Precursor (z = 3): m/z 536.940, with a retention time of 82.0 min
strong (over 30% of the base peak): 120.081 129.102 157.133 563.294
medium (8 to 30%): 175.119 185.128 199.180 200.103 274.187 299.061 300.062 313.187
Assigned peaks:
* 175.119 = y1
* 274.187 = y2
* 563.294 = y5
* 185.128 = b2
* 157.133 = a2
* 200.103 = internal AQ
* 313.187 = internal LAQ
* 120.081 = imm(F)
Match: ALAQALFDSESAMVR, 0.90
Order not fixed by the main ion series: A1-L2, A3-E10, S11-M13

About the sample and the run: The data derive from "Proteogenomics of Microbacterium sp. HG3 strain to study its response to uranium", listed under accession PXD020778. Material from Microbacterium sp. was analysed. Sample conditions: strain: HG3. Proteins were digested with trypsin. These spectra were measured on Q Exactive HF.